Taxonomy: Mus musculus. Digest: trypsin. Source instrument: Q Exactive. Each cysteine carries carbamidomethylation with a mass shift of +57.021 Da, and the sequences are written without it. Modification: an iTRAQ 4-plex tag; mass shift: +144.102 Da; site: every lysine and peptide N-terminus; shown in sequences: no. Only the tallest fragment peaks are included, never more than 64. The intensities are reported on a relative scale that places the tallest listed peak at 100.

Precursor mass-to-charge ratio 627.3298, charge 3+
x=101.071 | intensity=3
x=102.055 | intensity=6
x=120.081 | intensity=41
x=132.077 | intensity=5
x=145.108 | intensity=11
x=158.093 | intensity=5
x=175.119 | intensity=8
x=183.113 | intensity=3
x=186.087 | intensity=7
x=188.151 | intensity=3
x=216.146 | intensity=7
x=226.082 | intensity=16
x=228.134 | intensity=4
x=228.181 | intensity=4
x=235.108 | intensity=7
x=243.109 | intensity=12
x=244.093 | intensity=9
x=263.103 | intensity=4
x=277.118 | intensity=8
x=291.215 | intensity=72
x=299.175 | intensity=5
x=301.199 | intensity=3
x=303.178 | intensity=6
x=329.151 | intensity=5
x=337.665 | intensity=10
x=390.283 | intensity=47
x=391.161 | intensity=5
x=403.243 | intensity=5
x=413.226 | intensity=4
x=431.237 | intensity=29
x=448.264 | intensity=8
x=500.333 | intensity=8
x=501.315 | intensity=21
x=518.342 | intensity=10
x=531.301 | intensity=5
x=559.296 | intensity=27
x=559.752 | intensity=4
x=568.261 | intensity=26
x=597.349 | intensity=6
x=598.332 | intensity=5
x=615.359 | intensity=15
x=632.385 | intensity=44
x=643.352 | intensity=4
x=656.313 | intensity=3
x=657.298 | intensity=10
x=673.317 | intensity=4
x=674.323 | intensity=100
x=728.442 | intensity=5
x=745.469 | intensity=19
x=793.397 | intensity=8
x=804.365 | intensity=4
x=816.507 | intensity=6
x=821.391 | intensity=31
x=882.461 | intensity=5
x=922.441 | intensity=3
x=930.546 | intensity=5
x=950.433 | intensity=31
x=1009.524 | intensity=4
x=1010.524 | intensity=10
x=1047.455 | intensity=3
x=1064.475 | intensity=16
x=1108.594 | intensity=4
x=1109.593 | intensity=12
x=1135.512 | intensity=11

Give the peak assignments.
| m/z | ion |
|---|---|
| 291.215 | y1 +K |
| 390.283 | y2 +V |
| 518.342 | y3 +Q |
| 632.385 | y4 +N |
| 745.469 | y5 +L |
| 816.507 | y6 +A |
| 930.546 | y7 +N |
| 216.146 | b1 +A |
| 303.178 | b2 +S |
| 431.237 | b3 +Q |
| 559.296 | b4 +Q |
| 674.323 | b5 +D |
| 821.391 | b6 +F |
| 950.433 | b7 +E |
| 1064.475 | b8 +N |
| 1135.512 | b9 +A |
| 500.333 | y3-18 |
| 501.315 | y3-17 |
| 615.359 | y4-17 |
| 728.442 | y5-17 |
| 413.226 | b3-18 |
| 656.313 | b5-18 |
| 657.298 | b5-17 |
| 804.365 | b6-17 |
| 1047.455 | b8-17 |
| 188.151 | a1 |
| 403.243 | a3 |
| 531.301 | a4 |
| 793.397 | a6 |
| 922.441 | a7 |
| 158.093 | internal NA-28 |
| 186.087 | internal NA |
| 228.134 | internal LN |
| 235.108 | internal DF-28 |
| 243.109 | internal NQ |
| 244.093 | internal QD |
| 263.103 | internal DF |
| 277.118 | internal FE |
| 391.161 | internal QDF |
| 101.071 | imm Q |
| 102.055 | imm E |
| 120.081 | imm F |
| 145.108 | tag ion |

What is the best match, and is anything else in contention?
{"ASQQDFENALNQVK": "99%"}

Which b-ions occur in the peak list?
b1, b2, b3, b4, b5, b6, b7, b8 and b9.

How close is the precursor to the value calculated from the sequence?
Calc. m/z 627.3299, error -0.2 ppm.